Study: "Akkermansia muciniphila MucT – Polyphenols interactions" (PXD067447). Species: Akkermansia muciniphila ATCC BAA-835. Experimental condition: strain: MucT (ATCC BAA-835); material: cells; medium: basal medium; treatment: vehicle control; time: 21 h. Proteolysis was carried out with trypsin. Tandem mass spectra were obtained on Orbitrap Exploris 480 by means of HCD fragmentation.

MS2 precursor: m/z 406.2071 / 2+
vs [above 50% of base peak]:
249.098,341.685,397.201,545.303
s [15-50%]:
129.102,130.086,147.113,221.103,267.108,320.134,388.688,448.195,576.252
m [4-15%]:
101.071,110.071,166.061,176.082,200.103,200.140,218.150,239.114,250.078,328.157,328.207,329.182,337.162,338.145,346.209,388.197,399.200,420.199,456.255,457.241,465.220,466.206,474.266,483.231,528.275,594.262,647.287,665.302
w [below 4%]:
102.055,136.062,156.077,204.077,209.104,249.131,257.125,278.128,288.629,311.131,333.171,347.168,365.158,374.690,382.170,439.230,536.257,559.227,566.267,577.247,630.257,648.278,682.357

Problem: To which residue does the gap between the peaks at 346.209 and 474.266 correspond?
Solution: Taking the difference yields 128.057, in agreement with glutamine (Q), residue mass 128.059.

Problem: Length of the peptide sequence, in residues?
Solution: Residues: 7.

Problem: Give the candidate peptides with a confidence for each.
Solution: EHAQQAK 0.99

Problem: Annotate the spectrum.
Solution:
m/z 101.071: Q immonium
m/z 102.055: a1
m/z 110.071: H immonium
m/z 129.102: y1-H2O
m/z 130.086: y1-NH3
m/z 147.113: y1
m/z 200.103: internal AQ
m/z 200.140: y2-H2O
m/z 209.104: internal HA
m/z 218.150: y2
m/z 239.114: a2
m/z 249.098: b2-H2O
m/z 257.125: internal QQ
m/z 267.108: b2
m/z 288.629: b5-H2O²⁺
m/z 320.134: b3-H2O
m/z 329.182: y3-NH3
m/z 333.171: y6-NH3²⁺
m/z 337.162: internal HAQ
m/z 338.145: b3
m/z 341.685: y6²⁺
m/z 346.209: y3
m/z 397.201: p-H2O²⁺
m/z 399.200: internal AQQA
m/z 448.195: b4-H2O
m/z 456.255: y4-H2O
m/z 457.241: y4-NH3
m/z 465.220: internal HAQQ
m/z 466.206: b4
m/z 474.266: y4
m/z 528.275: y5-NH3
m/z 545.303: y5
m/z 566.267: a5
m/z 576.252: b5-H2O
m/z 594.262: b5
m/z 647.287: b6-H2O
m/z 648.278: b6-NH3
m/z 665.302: b6
m/z 682.357: y6

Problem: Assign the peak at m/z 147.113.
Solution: Ion: y1. m/z: 147.113. Corresponds to the last residue (K), charge 1+.

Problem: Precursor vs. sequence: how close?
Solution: The theoretical value, m/z 406.2065, yields a relative error of +1.5 ppm.

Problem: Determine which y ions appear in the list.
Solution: y1, y2, y3, y4, y5 and y6.